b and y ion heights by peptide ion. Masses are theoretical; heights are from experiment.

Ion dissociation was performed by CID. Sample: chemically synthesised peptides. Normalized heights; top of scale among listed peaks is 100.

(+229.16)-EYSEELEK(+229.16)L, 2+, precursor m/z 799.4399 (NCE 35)
peak 359.21 I=33 "b1"
peak 430.77 I=3 "y5++"
peak 489.36 I=49 "y2"
peak 495.29 I=1 "y6++"
peak 522.28 I=15 "b2"
peak 609.31 I=13 "b3"
peak 618.40 I=25 "y3"
peak 731.49 I=32 "y4"
peak 733.89 I=100 "b8++"
peak 738.35 I=28 "b4"
peak 860.53 I=24 "y5"
peak 867.39 I=40 "b5"
peak 980.48 I=23 "b6"
peak 989.57 I=16 "y6"
peak 1076.60 I=32 "y7"
peak 1109.52 I=51 "b7"
peak 1239.67 I=39 "y8"

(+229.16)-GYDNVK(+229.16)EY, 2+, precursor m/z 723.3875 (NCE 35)
peak 287.19 I=3 "b1"
peak 450.26 I=7 "b2"
peak 565.28 I=100 "b3"
peak 568.33 I=34 "b6++"
peak 580.30 I=1 "y7++"
peak 632.85 I=99 "b7++"
peak 668.38 I=18 "y3"
peak 679.32 I=22 "b4"
peak 767.45 I=6 "y4"
peak 778.39 I=10 "b5"
peak 881.49 I=86 "y5"
peak 996.52 I=6 "y6"
peak 1159.58 I=2 "y7"

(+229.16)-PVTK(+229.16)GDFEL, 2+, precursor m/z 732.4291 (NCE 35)
peak 426.29 I=3 "b2"
peak 442.80 I=4 "b4++"
peak 471.31 I=2 "b5++"
peak 527.34 I=2 "b3"
peak 528.83 I=100 "b6++"
peak 602.36 I=8 "b7++"
peak 666.88 I=40 "b8++"
peak 937.52 I=2 "y6"
peak 1038.57 I=5 "y7"
peak 1137.64 I=1 "y8"

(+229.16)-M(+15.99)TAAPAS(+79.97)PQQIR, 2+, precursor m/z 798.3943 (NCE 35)
peak 288.20 I=2 "y2"
peak 377.21 I=6 "b1"
peak 416.26 I=2 "y3"
peak 478.25 I=2 "b2"
peak 544.32 I=2 "y4"
peak 549.29 I=9 "b3"
peak 610.30 I=5 "y11++"
peak 620.33 I=29 "b4"
peak 641.37 I=92 "y5"
peak 717.38 I=100 "b5"
peak 808.37 I=2 "y6"
peak 879.41 I=8 "y7"
peak 955.42 I=2 "b7"
peak 976.46 I=21 "y8"
peak 1047.50 I=5 "y9"
peak 1118.54 I=4 "y10"
peak 1180.53 I=2 "b9"
peak 1219.58 I=3 "y11"
peak 1308.59 I=2 "b10"
peak 1421.67 I=6 "b11"

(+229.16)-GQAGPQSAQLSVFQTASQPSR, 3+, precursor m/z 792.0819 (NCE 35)
peak 287.19 I=2 "b1"
peak 359.20 I=41 "y3"
peak 373.69 I=4 "y7++"
peak 415.25 I=4 "b2"
peak 437.72 I=2 "y8++"
peak 486.29 I=6 "b3"
peak 487.26 I=12 "y4"
peak 511.26 I=6 "y9++"
peak 543.31 I=12 "b4"
peak 560.79 I=12 "y10++"
peak 574.29 I=20 "y5"
peak 604.31 I=8 "y11++"
peak 640.36 I=8 "b5"
peak 645.33 I=22 "y6"
peak 660.85 I=14 "y12++"
peak 724.88 I=12 "y13++"
peak 746.38 I=29 "y7"
peak 760.40 I=100 "y14++"
peak 768.42 I=25 "b6"
peak 803.91 I=6 "y15++"
peak 855.45 I=6 "b7"
peak 867.94 I=4 "y16++"
peak 874.44 I=10 "y8"
peak 916.47 I=8 "y17++"
peak 926.49 I=10 "b8"
peak 944.98 I=20 "y18++"
peak 980.50 I=6 "y19++"
peak 1021.51 I=20 "y9"
peak 1044.53 I=6 "y20++"
peak 1054.55 I=8 "b9"
peak 1120.57 I=8 "y10"
peak 1167.63 I=10 "b10"
peak 1207.61 I=14 "y11"
peak 1254.66 I=6 "b11"
peak 1353.73 I=18 "b12"
peak 1500.80 I=2 "b13"

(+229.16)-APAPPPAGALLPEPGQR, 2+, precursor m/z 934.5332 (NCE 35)
peak 301.21 I=30 "b1"
peak 398.26 I=7 "b2"
peak 457.25 I=55 "y4"
peak 469.30 I=40 "b3"
peak 566.35 I=2 "b4"
peak 586.29 I=2 "y5"
peak 603.34 I=7 "y12++"
peak 651.86 I=23 "y13++"
peak 663.40 I=1 "b5"
peak 683.35 I=39 "y6"
peak 700.39 I=100 "y14++"
peak 735.91 I=2 "y15++"
peak 784.43 I=21 "y16++"
peak 796.43 I=13 "y7"
peak 831.49 I=4 "b7"
peak 888.51 I=3 "b8"
peak 909.52 I=10 "y8"
peak 959.55 I=9 "b9"
peak 980.55 I=3 "y9"
peak 1037.57 I=6 "y10"
peak 1072.64 I=12 "b10"
peak 1108.61 I=3 "y11"
peak 1185.72 I=23 "b11"
peak 1205.66 I=16 "y12"
peak 1282.77 I=1 "b12"
peak 1302.72 I=16 "y13"
peak 1399.77 I=55 "y14"
peak 1411.81 I=25 "b13"
peak 1470.81 I=2 "y15"
peak 1567.86 I=53 "y16"
peak 1693.95 I=2 "b16"

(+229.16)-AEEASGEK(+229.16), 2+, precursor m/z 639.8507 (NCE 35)
peak 301.21 I=12 "b1"
peak 325.19 I=2 "y4++"
peak 376.28 I=31 "y1"
peak 430.25 I=23 "b2"
peak 489.75 I=1 "y7++"
peak 505.32 I=11 "y2"
peak 559.29 I=44 "b3"
peak 562.34 I=25 "y3"
peak 630.33 I=100 "b4"
peak 649.37 I=18 "y4"
peak 717.36 I=12 "b5"
peak 720.41 I=41 "y5"
peak 774.38 I=3 "b6"
peak 849.45 I=23 "y6"
peak 903.43 I=23 "b7"
peak 978.49 I=15 "y7"

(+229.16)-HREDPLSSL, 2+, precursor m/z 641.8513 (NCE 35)
peak 306.17 I=3 "y3"
peak 367.23 I=5 "b1"
peak 384.20 I=62 "b4++"
peak 432.73 I=2 "b5++"
peak 489.27 I=9 "b6++"
peak 516.30 I=50 "y5"
peak 523.33 I=12 "b2"
peak 532.79 I=9 "b7++"
peak 576.30 I=70 "b8++"
peak 631.33 I=1 "y6"
peak 652.37 I=3 "b3"
peak 767.40 I=100 "b4"
peak 916.47 I=3 "y8"
peak 977.54 I=3 "b6"

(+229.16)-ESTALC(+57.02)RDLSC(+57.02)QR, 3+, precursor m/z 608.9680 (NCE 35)
peak 175.12 I=5 "y1"
peak 303.18 I=7 "y2"
peak 332.17 I=2 "y5++"
peak 359.21 I=14 "b1"
peak 446.24 I=12 "b2"
peak 463.21 I=15 "y3"
peak 467.73 I=12 "y7++"
peak 524.28 I=32 "b7++"
peak 547.29 I=32 "b3"
peak 550.24 I=46 "y4"
peak 581.79 I=100 "b8++"
peak 618.33 I=56 "b4"
peak 638.33 I=34 "b9++"
peak 639.81 I=12 "y10++"
peak 663.32 I=78 "y5"
peak 681.85 I=51 "b10++"
peak 690.33 I=14 "y11++"
peak 731.41 I=51 "b5"
peak 733.85 I=61 "y12++"
peak 761.86 I=36 "b11++"
peak 778.35 I=47 "y6"
peak 825.89 I=75 "b12++"
peak 891.44 I=10 "b6"

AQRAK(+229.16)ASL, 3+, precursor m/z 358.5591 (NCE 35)
peak 132.10 I=14 "y1"
peak 178.61 I=1 "b3++"
peak 200.10 I=7 "b2"
peak 214.12 I=1 "b4++"
peak 219.13 I=24 "y2"
peak 290.17 I=6 "y3"
peak 324.22 I=3 "y4++"
peak 392.75 I=40 "b5++"
peak 427.24 I=6 "b4"
peak 428.27 I=100 "b6++"
peak 437.79 I=38 "y6++"
peak 471.79 I=85 "b7++"
peak 501.82 I=13 "y7++"

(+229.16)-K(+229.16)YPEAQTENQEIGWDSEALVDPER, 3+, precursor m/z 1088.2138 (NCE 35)
peak 375.75 I=2 "b2++"
peak 401.21 I=32 "y3"
peak 488.80 I=4 "b4++"
peak 516.24 I=11 "y4"
peak 524.32 I=2 "b5++"
peak 587.43 I=5 "b1"
peak 588.34 I=6 "b6++"
peak 615.31 I=5 "y5"
peak 638.87 I=4 "b7++"
peak 703.39 I=9 "b8++"
peak 728.39 I=7 "y6"
peak 750.49 I=7 "b2"
peak 760.41 I=10 "b9++"
peak 799.43 I=8 "y7"
peak 824.44 I=13 "b10++"
peak 872.41 I=1 "y15++"
peak 888.96 I=65 "b11++"
peak 928.47 I=5 "y8"
peak 929.43 I=2 "y16++"
peak 945.50 I=34 "b12++"
peak 974.01 I=16 "b13++"
peak 976.59 I=4 "b4"
peak 1015.51 I=19 "y9"
peak 1044.48 I=14 "y18++"
peak 1047.62 I=5 "b5"
peak 1067.05 I=13 "b14++"
peak 1124.57 I=36 "b15++"
peak 1130.53 I=15 "y10"
peak 1168.08 I=4 "b16++"
peak 1175.68 I=4 "b6"
peak 1232.61 I=17 "b17++"
peak 1257.07 I=1 "y22++"
peak 1268.12 I=19 "b18++"
peak 1276.73 I=2 "b7"
peak 1316.61 I=14 "y11"
peak 1324.67 I=25 "b19++"
peak 1373.63 I=70 "y12"
peak 1405.77 I=5 "b8"
peak 1431.71 I=100 "b21++"
peak 1486.72 I=16 "y13"
peak 1519.82 I=3 "b9"
peak 1544.76 I=2 "b23++"
peak 1615.76 I=7 "y14"
peak 1647.87 I=1 "b10"
peak 1743.82 I=1 "y15"
peak 1776.92 I=2 "b11"
peak 1857.86 I=3 "y16"
peak 1890.00 I=2 "b12"

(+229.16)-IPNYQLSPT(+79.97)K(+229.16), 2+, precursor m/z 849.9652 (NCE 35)
peak 343.25 I=100 "b1"
peak 376.28 I=97 "y1"
peak 440.31 I=2 "b2"
peak 491.76 I=2 "y6++"
peak 554.35 I=6 "b3"
peak 557.29 I=16 "y2"
peak 573.29 I=1 "y7++"
peak 630.32 I=71 "y8++"
peak 654.34 I=28 "y3"
peak 678.84 I=23 "y9++"
peak 717.41 I=29 "b4"
peak 741.37 I=30 "y4"
peak 854.46 I=2 "y5"
peak 958.56 I=34 "b6"
peak 1045.59 I=74 "b7"
peak 1142.64 I=17 "b8"
peak 1145.58 I=6 "y7"
peak 1259.62 I=70 "y8"
peak 1323.65 I=7 "b9"
peak 1356.68 I=76 "y9"